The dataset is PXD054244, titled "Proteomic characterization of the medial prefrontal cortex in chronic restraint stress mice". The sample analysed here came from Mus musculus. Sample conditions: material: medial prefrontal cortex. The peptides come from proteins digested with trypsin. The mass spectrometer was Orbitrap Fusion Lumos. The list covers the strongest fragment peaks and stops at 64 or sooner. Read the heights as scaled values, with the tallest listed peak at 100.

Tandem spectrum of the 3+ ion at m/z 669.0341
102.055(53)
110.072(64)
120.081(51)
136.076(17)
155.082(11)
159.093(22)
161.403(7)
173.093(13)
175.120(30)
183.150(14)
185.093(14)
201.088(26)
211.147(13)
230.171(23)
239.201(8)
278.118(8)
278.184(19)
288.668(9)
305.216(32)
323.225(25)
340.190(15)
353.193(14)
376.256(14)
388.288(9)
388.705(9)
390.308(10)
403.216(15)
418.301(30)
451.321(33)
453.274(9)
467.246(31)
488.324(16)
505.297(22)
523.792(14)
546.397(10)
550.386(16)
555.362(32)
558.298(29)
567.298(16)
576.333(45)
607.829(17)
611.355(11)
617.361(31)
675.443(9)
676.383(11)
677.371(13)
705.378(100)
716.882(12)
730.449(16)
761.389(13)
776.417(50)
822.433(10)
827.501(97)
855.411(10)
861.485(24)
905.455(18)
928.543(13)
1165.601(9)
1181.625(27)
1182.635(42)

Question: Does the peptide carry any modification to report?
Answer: Yes. Reportable: a TMTpro tag on the N-terminus.

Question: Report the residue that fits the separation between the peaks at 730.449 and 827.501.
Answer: Peak-to-peak difference 97.052; matches proline (P), residue mass 97.053.

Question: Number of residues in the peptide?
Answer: It contains 16 residues.

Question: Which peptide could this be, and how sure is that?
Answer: (tmtpro)-AEAEAEATTPIELISR
ID confidence: 99%

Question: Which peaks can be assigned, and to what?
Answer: 175.120 y1; 488.324 y4; 617.361 y5; 730.449 y6; 827.501 y7; 928.543 y8; 376.256 b1; 505.297 b2; 576.333 b3; 705.378 b4; 776.417 b5; 905.455 b6; 340.190 internal-PIE; 453.274 internal-PIEL; 102.055 immonium E; 305.216 whole tag

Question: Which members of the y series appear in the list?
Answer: y1, y4, y5, y6, y7 and y8.

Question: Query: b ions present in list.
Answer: b1, b2, b3, b4, b5 and b6.